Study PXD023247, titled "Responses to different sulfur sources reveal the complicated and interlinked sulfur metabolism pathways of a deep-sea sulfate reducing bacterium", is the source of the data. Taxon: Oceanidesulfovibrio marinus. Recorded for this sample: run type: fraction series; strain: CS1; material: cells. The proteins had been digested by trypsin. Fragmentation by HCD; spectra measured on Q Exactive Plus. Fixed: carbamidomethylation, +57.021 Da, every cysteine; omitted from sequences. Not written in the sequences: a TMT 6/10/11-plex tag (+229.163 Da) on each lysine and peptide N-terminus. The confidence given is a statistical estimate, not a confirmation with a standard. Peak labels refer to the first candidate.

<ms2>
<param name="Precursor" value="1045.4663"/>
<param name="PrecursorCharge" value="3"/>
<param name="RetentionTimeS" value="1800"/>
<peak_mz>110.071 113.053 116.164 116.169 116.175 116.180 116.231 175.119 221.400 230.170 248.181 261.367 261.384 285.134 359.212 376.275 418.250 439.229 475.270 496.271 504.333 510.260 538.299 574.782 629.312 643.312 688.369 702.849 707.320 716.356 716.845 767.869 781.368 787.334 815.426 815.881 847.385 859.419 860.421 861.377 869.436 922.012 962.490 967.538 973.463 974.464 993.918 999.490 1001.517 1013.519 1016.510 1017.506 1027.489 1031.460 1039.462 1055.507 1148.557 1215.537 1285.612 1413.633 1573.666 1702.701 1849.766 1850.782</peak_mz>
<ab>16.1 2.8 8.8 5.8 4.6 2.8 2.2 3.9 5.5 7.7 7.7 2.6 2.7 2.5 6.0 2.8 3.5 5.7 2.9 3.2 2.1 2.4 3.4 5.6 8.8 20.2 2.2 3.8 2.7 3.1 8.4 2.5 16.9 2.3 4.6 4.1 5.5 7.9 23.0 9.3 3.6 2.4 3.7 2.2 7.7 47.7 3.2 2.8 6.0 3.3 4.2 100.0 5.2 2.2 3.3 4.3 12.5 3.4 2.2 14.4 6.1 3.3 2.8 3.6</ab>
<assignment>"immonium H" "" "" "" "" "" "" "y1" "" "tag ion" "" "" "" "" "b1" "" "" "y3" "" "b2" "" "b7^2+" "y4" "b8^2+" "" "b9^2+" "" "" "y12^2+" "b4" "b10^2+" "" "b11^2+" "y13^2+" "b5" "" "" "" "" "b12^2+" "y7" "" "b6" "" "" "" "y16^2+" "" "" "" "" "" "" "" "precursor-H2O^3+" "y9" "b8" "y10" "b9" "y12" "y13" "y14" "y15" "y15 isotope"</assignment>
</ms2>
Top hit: EHGYVFGEHFECPTCGETTEVYTR, 0.99
Modifications: only the fixed ones | Molecular formula: C134[13C]4H197N34[15N]O45S2 | Theoretical neutral mass: 3133.3749 Da | Explained intensity: 38% | Bonds covered: 17 of 23 | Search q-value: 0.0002 | Order taken from the database: G3-Y4, P13-T14, G16-E17, T18-E20, Y22-T23